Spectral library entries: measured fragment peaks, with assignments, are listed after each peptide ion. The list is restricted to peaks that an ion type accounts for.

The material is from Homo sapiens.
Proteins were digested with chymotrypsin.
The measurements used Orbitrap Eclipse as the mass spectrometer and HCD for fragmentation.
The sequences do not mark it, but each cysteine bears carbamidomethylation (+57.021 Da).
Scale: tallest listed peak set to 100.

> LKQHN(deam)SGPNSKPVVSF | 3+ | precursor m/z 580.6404
120.08  65 imm F
166.09  99 y1
242.19  15 b2
253.12  100 y2
370.25  16 b3
507.31  16 b4
622.33  15 b5
694.87  17 b13++
744.39  18 b14++
766.39  26 b7
977.49  19 b9
Estimated confidence: 95%

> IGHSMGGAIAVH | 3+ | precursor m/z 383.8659
138.07  2 y1-H2O
143.12  4 a2
156.08  100 y1
157.13  6 int(AI-CO)
167.09  6 int(GH-CO)
185.13  6 int(AI)
195.09  13 int(GH)
220.14  2 y4++
225.10  4 int(HS)
237.13  3 y2-H2O
242.15  2 int(GAI)
255.14  15 y2
264.11  4 int(GHS-H2O)
282.12  6 int(GHS)
290.16  2 b3-H2O
308.17  9 b3
326.18  23 y3
367.21  2 a4
377.19  2 b4-H2O
395.20  4 b4
413.16  2 int(GHSM)
439.27  8 y4
612.29  4 a7
622.27  4 b7-H2O
624.35  2 y7
640.29  7 b7
683.33  3 a8
711.32  6 b8
Estimated confidence: 99%

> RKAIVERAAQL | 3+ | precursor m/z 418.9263
132.10  52 y1
169.62  13 b3-H2O++
235.17  14 b4++
242.15  13 y2-H2O
243.13  20 y2-NH3
328.24  15 a3
356.24  35 b3
427.27  51 b7++
441.33  44 a4
462.79  46 b8++
469.32  33 b4
498.31  100 b9++
541.31  21 y5-NH3
553.83  16 b10-NH3++
562.34  75 b10++
670.35  73 y6-NH3
687.38  28 y6
769.42  61 y7-NH3
786.45  22 y7
Estimated confidence: 99%

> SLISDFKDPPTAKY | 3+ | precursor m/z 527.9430
120.08  7 imm F
136.08  8 imm Y
173.13  100 a2
182.08  12 y1
199.18  4 int(LI-CO)
200.14  8 int(AK)
201.12  30 b2
203.07  2 int(SD)
227.18  3 int(LI)
276.17  6 int(FK)
298.14  3 int(ISD-H2O)
310.18  12 y2
316.15  6 int(ISD)
338.69  3 y6++
367.20  4 int(PPTA)
381.21  4 y3
391.20  7 int(DFK)
398.24  4 int(PTAK)
495.29  14 int(PPTAK)
506.23  5 int(DFKD)
533.78  4 y9++
579.31  10 y5
634.81  12 y11++
658.35  4 y6-H2O
676.37  77 y6
691.35  8 y12++
791.39  7 y7
906.46  4 b8
1066.56  3 y9
1268.61  4 y11
Estimated confidence: 99%